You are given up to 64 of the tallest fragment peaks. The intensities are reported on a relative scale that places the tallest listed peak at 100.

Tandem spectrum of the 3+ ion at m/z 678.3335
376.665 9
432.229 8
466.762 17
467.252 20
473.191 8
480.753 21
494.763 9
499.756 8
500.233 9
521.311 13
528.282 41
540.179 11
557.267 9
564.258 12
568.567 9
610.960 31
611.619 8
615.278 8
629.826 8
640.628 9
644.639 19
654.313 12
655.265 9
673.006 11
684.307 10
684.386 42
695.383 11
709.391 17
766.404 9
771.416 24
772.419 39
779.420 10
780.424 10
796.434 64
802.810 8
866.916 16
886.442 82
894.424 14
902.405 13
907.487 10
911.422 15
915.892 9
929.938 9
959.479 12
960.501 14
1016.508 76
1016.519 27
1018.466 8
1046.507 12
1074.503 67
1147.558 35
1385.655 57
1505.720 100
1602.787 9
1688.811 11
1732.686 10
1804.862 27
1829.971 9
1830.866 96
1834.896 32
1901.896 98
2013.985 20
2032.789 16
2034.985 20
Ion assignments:
mz,ion
528.282,y5
684.386,y6
771.416,y7
886.442,y8
1074.503,y10
1834.896,y17
709.391,b7
796.434,b8
959.479,b9
1016.519,b10
1147.558,b11
1505.720,b14
1602.787,b15
1830.866,b17
1901.896,b18
500.233,y9-18^2
779.420,b8-17
499.756,b10-18^2
Peptide: TPGRPLSSYGMDSRPPMAI
Probability correct: 0.99
Chemical formula: C87H141N25O27S2; Calculated mass: 2031.9870 Da; Cleavages seen: 12 of 18; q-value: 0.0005; Protein: Dual specificity mitogen-activated protein kinase kinase 1 (Map2k1, P31938); Taxon: Mus musculus; Observed mass: 2031.979 Da

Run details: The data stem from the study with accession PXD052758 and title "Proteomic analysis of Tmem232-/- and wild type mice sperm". This one is from Mus musculus. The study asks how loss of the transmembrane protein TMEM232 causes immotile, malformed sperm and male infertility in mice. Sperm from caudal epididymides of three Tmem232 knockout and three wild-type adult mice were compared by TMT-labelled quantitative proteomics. Experimental condition: material: sperm from caudal epididymis; time: 8 weeks old; multiplexed genotypes: Tmem232 knockout and wild type. The peptides result from digestion with trypsin. Spectra were acquired on timsTOF Pro. Fragment peaks have been charge-reduced to 1+ wherever their charge could be determined.